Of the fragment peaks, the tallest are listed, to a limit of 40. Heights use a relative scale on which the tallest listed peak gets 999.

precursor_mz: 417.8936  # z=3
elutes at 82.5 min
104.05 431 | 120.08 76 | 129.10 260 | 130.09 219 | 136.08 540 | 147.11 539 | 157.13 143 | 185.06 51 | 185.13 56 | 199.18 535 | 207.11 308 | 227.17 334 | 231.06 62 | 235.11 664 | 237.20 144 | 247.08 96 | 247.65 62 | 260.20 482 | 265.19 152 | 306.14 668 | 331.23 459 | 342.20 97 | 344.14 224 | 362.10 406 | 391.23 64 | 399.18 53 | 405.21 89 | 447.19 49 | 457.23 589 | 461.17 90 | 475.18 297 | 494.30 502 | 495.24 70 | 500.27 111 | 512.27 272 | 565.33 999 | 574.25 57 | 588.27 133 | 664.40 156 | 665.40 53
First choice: LIDDMVAYAIK (near certain, 99%)
Formula: C57H94N12O17S; Calculated mass: 1250.6581 Da; Bonds covered: 9 of 10; Measured neutral mass: 1250.659 Da
Fragment assignments:
147.11 y1 +K
260.20 y2 +I
331.23 y3 +A
494.30 y4 +Y
247.65 y4²⁺
565.33 y5 +A
664.40 y6 +V
227.17 b2 +LI
342.20 b3 +D
457.23 b4 +D
588.27 b5 +M
129.10 y1-H2O
130.09 y1-NH3
199.18 a2
157.13 int AI-CO
185.13 int AI
207.11 int AY-CO
231.06 int DD
235.11 int AY
247.08 int DM
306.14 int AYA
344.14 int IDD
362.10 int DDM
405.21 int VAYA
461.17 int DDMV
475.18 int IDDM
104.05 imm(M)
136.08 imm(Y)

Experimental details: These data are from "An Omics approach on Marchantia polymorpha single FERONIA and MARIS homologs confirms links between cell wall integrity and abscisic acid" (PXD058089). Sample organism: Marchantia polymorpha. Sample conditions: run type: fraction series; material: thallus with rhizoids; pooled conditions: Tak-1, Tak-2, Mpfer-1, Mpmri-1; extract: strong cation exchange fractionation; fraction: SCX fraction 6. enzyme=trypsin. MS2 spectra: HCD, acquired on Q Exactive Plus.